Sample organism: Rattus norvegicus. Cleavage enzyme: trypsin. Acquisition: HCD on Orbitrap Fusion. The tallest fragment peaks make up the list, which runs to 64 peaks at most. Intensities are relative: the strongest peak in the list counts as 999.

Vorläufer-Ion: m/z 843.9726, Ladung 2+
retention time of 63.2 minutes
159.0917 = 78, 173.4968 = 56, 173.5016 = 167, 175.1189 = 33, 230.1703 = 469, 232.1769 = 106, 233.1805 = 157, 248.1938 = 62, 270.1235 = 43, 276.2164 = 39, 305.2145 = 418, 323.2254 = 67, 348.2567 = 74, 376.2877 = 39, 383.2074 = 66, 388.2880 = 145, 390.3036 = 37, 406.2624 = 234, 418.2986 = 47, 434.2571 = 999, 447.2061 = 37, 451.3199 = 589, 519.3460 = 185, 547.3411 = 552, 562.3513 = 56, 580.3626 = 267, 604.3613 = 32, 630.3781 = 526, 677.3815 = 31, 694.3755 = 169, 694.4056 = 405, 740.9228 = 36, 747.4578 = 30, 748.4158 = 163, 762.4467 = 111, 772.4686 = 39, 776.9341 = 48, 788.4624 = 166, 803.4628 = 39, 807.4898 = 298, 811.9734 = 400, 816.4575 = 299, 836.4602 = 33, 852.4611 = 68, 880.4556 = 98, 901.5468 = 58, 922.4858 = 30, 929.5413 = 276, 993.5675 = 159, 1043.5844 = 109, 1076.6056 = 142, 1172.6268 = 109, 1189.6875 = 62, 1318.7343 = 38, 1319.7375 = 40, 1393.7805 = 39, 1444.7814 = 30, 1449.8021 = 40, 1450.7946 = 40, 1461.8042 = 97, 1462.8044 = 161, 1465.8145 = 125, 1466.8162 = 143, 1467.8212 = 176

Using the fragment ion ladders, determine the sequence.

Precursor at m/z 843.9726 and 2+, hence neutral mass 1685.931 Da.

y ladder as read from the C-terminus, with water plus a proton (19.018) as the base:
y1 451.3199: +432.3021 = K(+304.21)
y2 580.3626: +129.0427 = E
y3 694.4056: +114.0430 = N
y4 807.4898: +113.0842 = L/I
y5 993.5675: +186.0777 = W
MH+ exceeds the last y ion by 693.37, corresponding to an open gap

Here is the b series, read from the N-terminus and starting from a proton (1.007):
b1 434.2571: +433.2498 = E with the terminal +304.21
b2 547.3411: +113.0840 = L/I
b3 694.3755: +147.0344 = M(+15.99)
b4 880.4556: +186.0801 = W

Peptide matched to the spectrum: (tmtpro)-ELM(ox)WLNEK(tmtpro), computed mass 1685.931 Da. The steps do not tell L from I, so the letters chosen there are not shown by the ladders.

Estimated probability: 99%
Peaks accounted for: immonium W (159.0917); tag ion (305.2145); a1 (406.2624); b1 (434.2571); internal LM(ox)W (447.2061); y1 (451.3199); a2 (519.3460); b2 (547.3411); y2-H2O (562.3513); y2 (580.3626); b3-CH4SO (630.3781); y3-NH3 (677.3815); b3 (694.3755); y3 (694.4056); y4 (807.4898); p-CH4SO++ (811.9734); b4-CH4SO (816.4575); a4 (852.4611); b4 (880.4556); b5-CH4SO (929.5413); y5 (993.5675); b6-CH4SO (1043.5844); y6-CH4SO (1076.6056); b7-CH4SO (1172.6268); y7-CH4SO (1189.6875)